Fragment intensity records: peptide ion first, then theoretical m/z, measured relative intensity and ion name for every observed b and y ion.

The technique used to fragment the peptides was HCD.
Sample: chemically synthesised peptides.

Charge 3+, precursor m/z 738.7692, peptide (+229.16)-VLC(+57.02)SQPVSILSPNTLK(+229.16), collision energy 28
376.2757 = 21 <y1>
401.2552 = 47 <y5^2+>
444.7712 = 23 <y6^2+>
489.3598 = 18 <y2>
590.4075 = 9 <y3>
602.3533 = 7 <b3>
689.3854 = 5 <b4>
699.4319 = 4 <y11^2+>
704.4504 = 5 <y4>
801.5032 = 100 <y5>
817.4440 = 93 <b5>
888.5352 = 68 <y6>
1001.6193 = 28 <y7>
1013.5651 = 19 <b7>
1100.5972 = 12 <b8>
1114.7034 = 4 <y8>
1201.7354 = 12 <y9>
1213.6812 = 11 <b9>
1326.7653 = 12 <b10>
1413.7974 = 14 <b11>

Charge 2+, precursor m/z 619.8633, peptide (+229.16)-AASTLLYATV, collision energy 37
118.0863 = 5 <y1>
219.1339 = 25 <y2>
301.2073 = 3 <b1>
372.2444 = 4 <b2>
459.2765 = 5 <b3>
560.3242 = 36 <b4>
673.4082 = 100 <b5>
786.4922 = 88 <b6>
949.5556 = 13 <b7>
1020.5927 = 4 <b8>

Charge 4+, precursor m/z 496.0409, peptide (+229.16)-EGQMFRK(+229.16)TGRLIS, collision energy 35
416.2343 = 33 <b2>
502.3267 = 67 <y7^2+>
541.6503 = 33 <y12^3+>
544.2928 = 100 <b3>

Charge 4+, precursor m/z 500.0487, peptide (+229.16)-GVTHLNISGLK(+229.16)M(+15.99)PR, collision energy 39
175.1190 = 14 <y1>
272.1717 = 6 <y2>
287.1917 = 6 <b1>
312.6870 = 58 <b4^2+>
369.2290 = 12 <b5^2+>
386.2601 = 29 <b2>
426.2505 = 33 <b6^2+>
473.7889 = 5 <y6^2+>
482.7925 = 5 <b7^2+>
487.3078 = 100 <b3>
517.3049 = 19 <y7^2+>
526.3085 = 1 <b8^2+>
526.9959 = 3 <b11^3+>
554.8193 = 3 <b9^2+>
573.8469 = 9 <y8^2+>
624.3667 = 36 <b4>
630.8684 = 27 <y9^2+>
687.4105 = 8 <y10^2+>
737.4507 = 2 <b5>

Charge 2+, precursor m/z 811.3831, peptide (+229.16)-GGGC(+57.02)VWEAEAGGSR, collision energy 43
175.1190 = 40 <y1>
262.1510 = 7 <y2>
287.1917 = 17 <b1>
319.1725 = 8 <y3>
344.2131 = 13 <b2>
376.1939 = 13 <y4>
401.2346 = 20 <b3>
447.2310 = 54 <y5>
561.2653 = 100 <b4>
576.2736 = 8 <y6>
647.3107 = 35 <y7>
660.3337 = 88 <b5>
776.3533 = 6 <y8>
846.4130 = 30 <b6>
962.4326 = 9 <y9>
975.4556 = 26 <b7>
1046.4927 = 8 <b8>
1061.5011 = 4 <y10>
1175.5353 = 4 <b9>

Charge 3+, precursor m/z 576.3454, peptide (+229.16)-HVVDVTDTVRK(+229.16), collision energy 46
184.1182 = 11 <b1^2+>
233.6524 = 3 <b2^2+>
266.6920 = 2 <y2^2+>
283.1866 = 4 <b3^2+>
316.2263 = 4 <y3^2+>
340.7001 = 36 <b4^2+>
366.7501 = 38 <y4^2+>
367.2291 = 100 <b1>
376.2757 = 58 <y1>
390.2343 = 2 <b5^2+>
424.2636 = 3 <y5^2+>
466.2975 = 55 <b2>
474.7874 = 3 <y6^2+>
498.2716 = 3 <b7^2+>
524.3217 = 19 <y7^2+>
532.3768 = 3 <y2>
565.3660 = 18 <b3>
581.8351 = 3 <y8^2+>
631.3693 = 4 <y9^2+>
676.3802 = 2 <b10^2+>
680.3929 = 73 <b4>
680.9035 = 6 <y10^2+>
732.4929 = 21 <y4>
779.4613 = 7 <b5>
847.5199 = 6 <y5>
880.5090 = 2 <b6>
948.5676 = 9 <y6>
995.5359 = 9 <b7>
1047.6360 = 16 <y7>
1096.5836 = 2 <b8>
1162.6630 = 15 <y8>
1195.6520 = 2 <b9>
1261.7313 = 15 <y9>
1360.7998 = 10 <y10>

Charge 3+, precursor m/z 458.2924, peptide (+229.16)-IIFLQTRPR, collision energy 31
175.1190 = 22 <y1>
214.6400 = 2 <y3^2+>
265.1639 = 9 <y4^2+>
272.1717 = 28 <y2>
329.1932 = 5 <y5^2+>
343.2543 = 24 <b1>
385.7352 = 6 <y6^2+>
428.2728 = 4 <y3>
456.3383 = 63 <b2>
459.2694 = 9 <y7^2+>
515.8115 = 33 <y8^2+>
529.3205 = 13 <y4>
551.3527 = 14 <b7^2+>
599.8791 = 14 <b8^2+>
603.4067 = 100 <b3>
657.3791 = 12 <y5>
716.4908 = 29 <b4>
770.4631 = 5 <y6>
844.5494 = 6 <b5>
917.5316 = 5 <y7>
945.5970 = 2 <b6>
1030.6156 = 2 <y8>